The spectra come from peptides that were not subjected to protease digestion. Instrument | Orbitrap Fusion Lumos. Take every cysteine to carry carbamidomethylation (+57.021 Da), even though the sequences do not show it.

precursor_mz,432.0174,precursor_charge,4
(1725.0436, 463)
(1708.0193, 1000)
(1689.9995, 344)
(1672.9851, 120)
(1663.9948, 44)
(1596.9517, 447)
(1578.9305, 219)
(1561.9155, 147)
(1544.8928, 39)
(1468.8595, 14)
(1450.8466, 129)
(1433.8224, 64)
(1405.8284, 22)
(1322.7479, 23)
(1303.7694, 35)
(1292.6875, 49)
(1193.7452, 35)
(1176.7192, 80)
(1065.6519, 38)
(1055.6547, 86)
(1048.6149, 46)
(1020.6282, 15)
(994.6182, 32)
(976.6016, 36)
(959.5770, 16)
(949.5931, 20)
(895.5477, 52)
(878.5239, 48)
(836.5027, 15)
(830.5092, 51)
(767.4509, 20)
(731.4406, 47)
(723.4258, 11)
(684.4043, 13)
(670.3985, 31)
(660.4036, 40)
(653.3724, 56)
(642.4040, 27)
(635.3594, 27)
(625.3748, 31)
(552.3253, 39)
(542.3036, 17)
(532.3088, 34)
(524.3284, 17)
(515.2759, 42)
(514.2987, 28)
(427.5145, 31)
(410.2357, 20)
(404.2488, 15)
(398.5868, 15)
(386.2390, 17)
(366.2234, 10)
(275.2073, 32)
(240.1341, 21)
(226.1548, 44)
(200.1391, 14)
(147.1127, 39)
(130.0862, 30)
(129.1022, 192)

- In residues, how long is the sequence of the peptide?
  15 residues in total.

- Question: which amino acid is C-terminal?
  K, lysine.

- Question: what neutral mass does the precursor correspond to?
  1724.040 Da, the result of (m/z minus 1.00728) times 4.

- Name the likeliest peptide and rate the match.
  KVRGQTPKVAKQEKK (very high)

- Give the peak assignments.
  y1-H2O	129.1022
y1-NH3	130.0862
y1	147.1127
int. AK	200.1391
int. PK	226.1548
y2	275.2073
y6^2+	366.2234
y10^3+	386.2390
b11^3+	398.5868
y3	404.2488
prec-H2O^4+	427.5145
y4-H2O	514.2987
y4-NH3	515.2759
b10-H2O^2+	524.3284
y4	532.3088
b5-NH3	552.3253
a6	642.4040
b6-NH3	653.3724
y5	660.4036
b6	670.3985
y6	731.4406
b7	767.4509
y7	830.5092
b8-NH3	878.5239
b8	895.5477
b9-H2O	976.6016
b9	994.6182
b10-NH3	1048.6149
y9	1055.6547
b10	1065.6519
b11-NH3	1176.7192
b11	1193.7452
b13-NH3	1433.8224
b13	1450.8466
b14-NH3	1561.9155
b14	1578.9305
y14	1596.9517
prec	1725.0436

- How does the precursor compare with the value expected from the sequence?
  theoretical_mz=432.0178; error=-0.9 ppm.

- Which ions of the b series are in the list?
  b6, b7, b8, b9, b10, b11, b13 and b14.

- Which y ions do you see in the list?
  y1, y2, y3, y4, y5, y6, y7, y9, y10 and y14.